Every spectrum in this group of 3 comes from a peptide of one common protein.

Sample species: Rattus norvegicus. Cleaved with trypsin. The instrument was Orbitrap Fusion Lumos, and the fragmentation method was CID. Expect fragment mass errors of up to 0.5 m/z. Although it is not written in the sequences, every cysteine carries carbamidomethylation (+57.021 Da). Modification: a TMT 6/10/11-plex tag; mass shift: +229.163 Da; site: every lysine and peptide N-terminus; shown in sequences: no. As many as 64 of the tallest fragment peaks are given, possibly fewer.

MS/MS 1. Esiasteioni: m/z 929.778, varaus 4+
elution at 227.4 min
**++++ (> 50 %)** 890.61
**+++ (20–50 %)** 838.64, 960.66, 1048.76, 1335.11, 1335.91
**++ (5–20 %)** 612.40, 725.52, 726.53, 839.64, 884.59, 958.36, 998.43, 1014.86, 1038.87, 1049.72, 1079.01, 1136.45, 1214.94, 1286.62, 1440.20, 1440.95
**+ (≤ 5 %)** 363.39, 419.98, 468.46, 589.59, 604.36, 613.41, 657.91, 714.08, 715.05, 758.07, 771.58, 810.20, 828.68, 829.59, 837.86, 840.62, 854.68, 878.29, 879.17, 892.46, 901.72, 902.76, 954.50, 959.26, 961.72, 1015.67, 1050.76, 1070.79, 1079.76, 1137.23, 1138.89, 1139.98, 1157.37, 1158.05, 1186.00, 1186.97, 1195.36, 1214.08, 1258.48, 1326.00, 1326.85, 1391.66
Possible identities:
1) APTIILPLPGSGVDQLCVDILHSEKPMK (firm, 99%)
Assigned peaks: 604.36 (y3+) | 589.59 (y6++) | 657.91 (y7++) | 828.68 (y10++) | 958.36 (y12++) | 1335.11 (y20++) | 890.61 (y20+++) | 1440.20 (y22++) | 960.66 (y22+++) | 612.40 (b4+) | 725.52 (b5+) | 838.64 (b6+) | 1048.76 (b8+) | 901.72 (b16++) | 884.59 (y20-H2O+++ or y20-NH3+++) | 1136.45 (y15++ or b20-H2O++) | 613.41 (b4+ isotope) | 726.53 (b5+ isotope) | 839.64 (b6+ isotope) | 1049.72 (b8+ isotope)

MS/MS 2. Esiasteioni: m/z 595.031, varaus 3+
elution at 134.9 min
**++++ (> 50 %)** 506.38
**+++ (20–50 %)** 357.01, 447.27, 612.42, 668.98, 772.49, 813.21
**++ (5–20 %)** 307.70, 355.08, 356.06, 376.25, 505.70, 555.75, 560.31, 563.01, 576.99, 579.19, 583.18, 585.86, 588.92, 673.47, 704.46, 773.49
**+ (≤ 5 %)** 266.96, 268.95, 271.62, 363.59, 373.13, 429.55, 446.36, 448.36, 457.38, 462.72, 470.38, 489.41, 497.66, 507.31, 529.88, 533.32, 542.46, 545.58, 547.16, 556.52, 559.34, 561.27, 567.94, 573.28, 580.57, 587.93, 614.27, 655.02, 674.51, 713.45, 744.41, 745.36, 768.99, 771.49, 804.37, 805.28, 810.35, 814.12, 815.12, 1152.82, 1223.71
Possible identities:
1) LRDQGPDVLLAK (firm, 99%)
Assigned peaks: 376.25 (y1+) | 447.27 (y2+) | 560.31 (y3+) | 673.47 (y4+) | 772.49 (y5+) | 585.86 (y9++) | 614.27 (b3+) | 307.70 (b3++) | 506.38 (b7++) | 555.75 (b8++) | 1223.71 (b9+) | 612.42 (b9++) | 668.98 (b10++) | 704.46 (b11++) | 588.92 (precursor-H2O+++) | 448.36 (y2+ isotope) | 561.27 (y3+ isotope) | 674.51 (y4+ isotope) | 773.49 (y5+ isotope)

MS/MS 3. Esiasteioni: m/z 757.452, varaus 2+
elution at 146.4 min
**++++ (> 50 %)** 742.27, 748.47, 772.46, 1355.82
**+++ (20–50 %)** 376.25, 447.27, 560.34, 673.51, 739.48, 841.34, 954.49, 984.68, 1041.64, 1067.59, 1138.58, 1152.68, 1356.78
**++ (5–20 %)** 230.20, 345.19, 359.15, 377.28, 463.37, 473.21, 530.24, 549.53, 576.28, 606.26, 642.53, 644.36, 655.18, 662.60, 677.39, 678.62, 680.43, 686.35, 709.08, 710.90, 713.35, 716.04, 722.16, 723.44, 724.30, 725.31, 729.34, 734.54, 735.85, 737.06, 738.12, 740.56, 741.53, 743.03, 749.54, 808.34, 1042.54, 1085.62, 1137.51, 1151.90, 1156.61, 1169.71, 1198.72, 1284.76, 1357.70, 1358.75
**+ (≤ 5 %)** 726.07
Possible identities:
1) DQGPDVLLAK (firm, 99%)
Assigned peaks: 376.25 (y1+) | 447.27 (y2+) | 560.34 (y3+) | 673.51 (y4+) | 772.46 (y5+) | 984.68 (y7+) | 1041.64 (y8+) | 1169.71 (y9+) | 345.19 (b1+) | 473.21 (b2+) | 530.24 (b3+) | 742.27 (b5+) | 841.34 (b6+) | 954.49 (b7+) | 1067.59 (b8+) | 1138.58 (b9+) | 359.15 (y1-NH3+) | 1152.68 (y9-NH3+) | 576.28 (y9-H2O++) | 724.30 (b5-H2O+) | 748.47 (precursor-H2O++) | 377.28 (y1+ isotope) | 1042.54 (y8+ isotope)

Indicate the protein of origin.
Inter alpha-trypsin inhibitor, heavy chain 4 (Itih4, F7EYF5).

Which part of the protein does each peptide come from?
LRDQGPDVLLAK (497-508), DQGPDVLLAK (499-508), APTIILPLPGSGVDQLCVDILHSEKPMK (741-768).

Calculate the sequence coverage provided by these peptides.
Coverage: 40 of 933 residues, 4%.